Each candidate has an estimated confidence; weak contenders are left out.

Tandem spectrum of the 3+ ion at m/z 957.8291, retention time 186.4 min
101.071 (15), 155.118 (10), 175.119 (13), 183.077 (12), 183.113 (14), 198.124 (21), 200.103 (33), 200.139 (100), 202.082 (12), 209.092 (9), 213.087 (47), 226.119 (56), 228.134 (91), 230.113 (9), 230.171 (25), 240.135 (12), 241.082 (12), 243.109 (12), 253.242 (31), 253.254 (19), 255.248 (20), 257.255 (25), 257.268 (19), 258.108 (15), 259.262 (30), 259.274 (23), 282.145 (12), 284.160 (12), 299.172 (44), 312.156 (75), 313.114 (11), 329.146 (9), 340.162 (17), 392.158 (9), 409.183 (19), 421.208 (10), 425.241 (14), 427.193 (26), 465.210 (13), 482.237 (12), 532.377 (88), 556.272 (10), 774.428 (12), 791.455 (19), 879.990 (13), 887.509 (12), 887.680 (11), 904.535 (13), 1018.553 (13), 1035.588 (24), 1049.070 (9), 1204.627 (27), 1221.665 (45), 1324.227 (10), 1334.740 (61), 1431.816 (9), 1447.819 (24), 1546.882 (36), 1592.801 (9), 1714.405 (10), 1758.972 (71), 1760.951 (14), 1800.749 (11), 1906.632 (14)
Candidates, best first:
* NLAQEPQNSMPDVILWMISGDK(+229.16)R - firm
Modified residues: a TMT 6/10/11-plex tag on K22; Calculated monoisotopic mass: 2870.4622 Da; Precursor error: +1.1 ppm; Bonds covered: 13 of 22; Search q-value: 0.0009; Precursor neutral mass: 2870.465 Da; Order not fixed by the main ion series: N1-L2, Q4-E5, P6-M10, P11-D12, S19-D21
Fragment annotation: 101.071 -> immonium Q | 175.119 -> y1+ | 198.124 -> internal PQ-CO | 200.103 -> internal AQ | 200.139 -> a2+ | 202.082 -> internal NS | 213.087 -> internal PD | 226.119 -> internal PQ | 228.134 -> b2+ | 230.113 -> internal QE-CO | 230.171 -> tag ion | 243.109 -> internal QN | 258.108 -> internal QE | 282.145 -> b3-NH3+ | 299.172 -> b3+ | 312.156 -> internal PDV | 329.146 -> internal AQE | 340.162 -> internal PQN | 425.241 -> internal PDVI | 427.193 -> internal PQNS | 532.377 -> y2+ | 556.272 -> b5+ | 774.428 -> y5-NH3+ | 791.455 -> y5+ | 879.990 -> y13++ | 887.509 -> y6-NH3+ | 904.535 -> y6+ | 1018.553 -> y7-NH3+ | 1035.588 -> y7+ | 1204.627 -> y8-NH3+ | 1221.665 -> y8+ | 1334.740 -> y9+ | 1447.819 -> y10+ | 1546.882 -> y11+ | 1758.972 -> y13+

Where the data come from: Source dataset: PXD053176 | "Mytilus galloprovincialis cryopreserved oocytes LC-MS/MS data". The sample was obtained from Mytilus galloprovincialis. The sample: material: oocytes; multiplexed conditions: seawater control, DMSO 1.5 M, ethylene glycol 1.5 M, each cryoprotectant with flash freezing or monitored slow freezing; fraction: 6. Proteins were cut into peptides with trypsin. Mass spectrometer: LTQ Orbitrap Elite.